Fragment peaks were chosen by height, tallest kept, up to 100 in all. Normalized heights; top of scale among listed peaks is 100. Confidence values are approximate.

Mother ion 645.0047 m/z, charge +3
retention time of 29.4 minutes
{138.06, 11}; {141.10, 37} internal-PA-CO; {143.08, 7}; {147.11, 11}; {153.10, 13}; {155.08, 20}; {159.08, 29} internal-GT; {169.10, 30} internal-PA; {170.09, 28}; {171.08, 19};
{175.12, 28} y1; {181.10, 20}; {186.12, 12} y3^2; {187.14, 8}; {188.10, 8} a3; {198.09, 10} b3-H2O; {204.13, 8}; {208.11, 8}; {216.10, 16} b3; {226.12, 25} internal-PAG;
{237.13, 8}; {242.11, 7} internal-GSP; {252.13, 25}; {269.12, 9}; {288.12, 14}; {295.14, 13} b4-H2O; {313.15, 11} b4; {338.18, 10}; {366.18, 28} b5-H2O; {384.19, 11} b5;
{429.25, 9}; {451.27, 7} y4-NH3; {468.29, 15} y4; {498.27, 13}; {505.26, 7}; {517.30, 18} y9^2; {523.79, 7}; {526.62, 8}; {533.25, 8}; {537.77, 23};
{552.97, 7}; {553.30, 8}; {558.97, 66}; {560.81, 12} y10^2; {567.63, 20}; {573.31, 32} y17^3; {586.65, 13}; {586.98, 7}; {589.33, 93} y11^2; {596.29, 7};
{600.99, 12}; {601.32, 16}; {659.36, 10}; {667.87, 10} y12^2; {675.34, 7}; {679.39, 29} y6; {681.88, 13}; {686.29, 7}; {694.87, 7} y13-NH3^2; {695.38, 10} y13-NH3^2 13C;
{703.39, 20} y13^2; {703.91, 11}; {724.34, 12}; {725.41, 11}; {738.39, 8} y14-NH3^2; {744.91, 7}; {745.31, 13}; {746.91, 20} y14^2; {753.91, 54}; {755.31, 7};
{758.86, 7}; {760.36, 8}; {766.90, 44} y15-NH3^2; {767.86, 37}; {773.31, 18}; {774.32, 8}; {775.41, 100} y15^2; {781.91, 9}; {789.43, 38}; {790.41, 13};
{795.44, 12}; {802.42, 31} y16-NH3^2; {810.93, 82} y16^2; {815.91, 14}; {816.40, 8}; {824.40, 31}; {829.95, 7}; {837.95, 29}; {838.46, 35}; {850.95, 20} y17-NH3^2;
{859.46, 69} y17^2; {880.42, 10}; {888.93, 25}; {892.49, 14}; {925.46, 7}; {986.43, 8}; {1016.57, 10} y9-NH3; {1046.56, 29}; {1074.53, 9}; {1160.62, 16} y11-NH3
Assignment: GGTPAGSAR[Deamidated]GSPTRPNPPVR 99%
Molecular formula: C80H133N29O27
Calculated monoisotopic mass: 1931.9926 Da
Precursor error: -0.2 ppm
Intensity explained: 48%
Protein match: Dihydropyrimidinase-related protein 3 (DPYSL3, Q14195)
Location: 512-531
Residues the ladder does not order: G1-T3, P12-R14, P15-N16, P18-V19

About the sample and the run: The sample was taken from Homo sapiens. Sample details: material: colon mucosa biopsy (sigmoid); clinical group: healthy control; method: nanoLC C18, Q Exactive Plus, positive DDA, label-free. Enzyme used for proteolysis: trypsin. Fragmentation: HCD.